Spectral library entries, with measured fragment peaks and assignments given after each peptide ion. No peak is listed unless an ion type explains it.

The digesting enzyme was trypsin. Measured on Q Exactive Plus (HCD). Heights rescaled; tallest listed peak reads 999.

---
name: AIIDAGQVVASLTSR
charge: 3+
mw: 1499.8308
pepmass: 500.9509
masses: [112.087, 129.066, 131.082, 141.066, 143.118, 157.133, 158.093, 159.076, 171.113, 171.149, 173.129, 175.119, 183.113, 185.128, 186.087, 187.071, 189.086, 199.144, 201.123, 215.139, 229.118, 244.093, 245.125, 257.123, 262.150, 300.155, 346.174, 363.199, 372.150, 476.281, 563.313, 634.347, 733.417]
heights: [31, 131, 28, 20, 87, 999, 113, 102, 67, 27, 104, 214, 85, 326, 145, 146, 32, 30, 83, 24, 128, 31, 57, 77, 22, 25, 19, 68, 21, 27, 84, 109, 61]
label: ["immonium R-NH3", "int. AG", "int. AS-CO", "int. AS-H2O", "int. VA-CO", "a2", "y1-NH3", "int. AS", "int. VA", "int. VV-CO", "int. SL-CO", "y1", "int. SL-H2O", "b2", "int. GQ", "int. DA", "int. TS", "int. VV", "int. SL", "int. LT", "int. ID", "int. DAG", "y2-NH3", "int. AGQ", "y2", "int. IDA", "y3-NH3", "y3", "int. DAGQ", "y4", "y5", "y6", "y7"]
Certainty: secure, 99%

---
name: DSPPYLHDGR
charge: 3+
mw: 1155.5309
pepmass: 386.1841
masses: [86.097, 88.040, 110.071, 136.075, 157.097, 167.081, 175.071, 175.118, 185.055, 185.092, 203.065, 232.140, 233.127, 242.617, 261.122, 347.166, 380.689, 429.216, 484.226, 597.310, 760.366, 857.424]
heights: [491, 231, 518, 431, 274, 69, 999, 176, 142, 144, 162, 839, 628, 64, 335, 150, 91, 94, 261, 315, 189, 92]
label: ["immonium L/I", "a1", "immonium H", "immonium Y", "int. SP-CO", "int. SP-H2O", "a2", "y1", "b2-H2O", "int. SP", "b2", "y2", "int. PY-CO", "y4 2+", "int. PY", "y3", "y6 2+", "y7 2+", "y4", "y5", "y6", "y7"]
Certainty: secure, 99%

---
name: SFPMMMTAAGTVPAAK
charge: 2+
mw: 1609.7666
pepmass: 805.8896
masses: [115.086, 120.081, 129.102, 130.086, 141.102, 143.081, 147.113, 169.097, 169.133, 197.129, 200.140, 201.105, 201.123, 207.112, 218.150, 229.100, 235.108, 240.133, 244.129, 258.146, 263.088, 268.166, 289.187, 314.148, 332.159, 360.140, 368.230, 386.240, 445.191, 643.378, 663.268, 688.836, 714.414, 785.450, 886.497, 1148.576]
heights: [20, 177, 229, 58, 47, 23, 154, 167, 30, 31, 31, 497, 32, 318, 222, 599, 41, 231, 26, 27, 24, 38, 54, 24, 33, 360, 52, 999, 37, 185, 32, 42, 106, 120, 144, 111]
label: ["int. AA-CO", "immonium F", "y1-H2O", "y1-NH3", "int. PA-CO", "int. AA", "y1", "int. PA", "int. VP-CO", "int. VP", "y2-H2O", "int. PM-CO", "y2-NH3", "a2", "y2", "int. PM", "b2", "int. PAA", "int. TAA", "int. GTV", "int. MM", "int. VPA", "y3", "b3-H2O", "b3", "int. PMM", "y4-H2O", "y4", "b4-H2O", "y7", "int. PMMMTA", "y14 2+", "y8", "y9", "y10", "y12"]
Certainty: secure, 99%

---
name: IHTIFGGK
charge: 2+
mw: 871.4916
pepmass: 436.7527
masses: [84.081, 86.097, 101.108, 110.071, 120.081, 129.102, 130.086, 147.113, 186.123, 204.133, 223.155, 251.150, 261.155, 371.205, 380.210, 408.223, 521.308, 622.357]
heights: [406, 999, 38, 642, 60, 363, 137, 223, 52, 122, 49, 179, 64, 135, 56, 122, 36, 38]
label: ["immonium K-NH3", "immonium L/I", "immonium K", "immonium H", "immonium F", "y1-H2O", "y1-NH3", "y1", "y2-H2O", "y2", "a2", "b2", "y3", "y7-H2O 2+", "y7 2+", "y4", "y5", "y6"]
Certainty: secure, 99%

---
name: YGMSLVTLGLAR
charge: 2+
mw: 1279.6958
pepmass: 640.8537
masses: [104.053, 112.087, 136.076, 143.118, 157.133, 158.092, 171.112, 173.128, 175.119, 183.112, 185.128, 193.096, 197.128, 201.123, 215.139, 221.091, 332.161, 416.261, 529.344, 630.392, 729.461, 842.542, 929.576, 1060.618]
heights: [444, 83, 999, 60, 356, 363, 35, 116, 574, 102, 189, 95, 97, 133, 62, 235, 60, 156, 88, 313, 351, 165, 236, 58]
label: ["immonium M", "immonium R-NH3", "immonium Y", "int. LG-CO", "int. LA-CO", "y1-NH3", "int. LG", "int. SL-CO", "y1", "int. SL-H2O", "int. LA", "a2", "int. TL-H2O", "int. SL", "int. TL", "b2", "int. MSL", "y4", "y5", "y6", "y7", "y8", "y9", "y10"]
Certainty: secure, 99%

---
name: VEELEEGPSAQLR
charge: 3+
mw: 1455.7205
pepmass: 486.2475
masses: [101.071, 102.055, 158.092, 175.119, 201.123, 229.117, 271.176, 288.199, 316.116, 358.161, 416.263, 574.331, 671.382, 728.400]
heights: [82, 999, 269, 838, 705, 709, 54, 112, 121, 245, 167, 582, 210, 210]
label: ["immonium Q", "immonium E", "y1-NH3", "y1", "a2", "b2", "y2-NH3", "y2", "int. EEG", "b3", "y3", "y5", "y6", "y7"]
Certainty: secure, 99%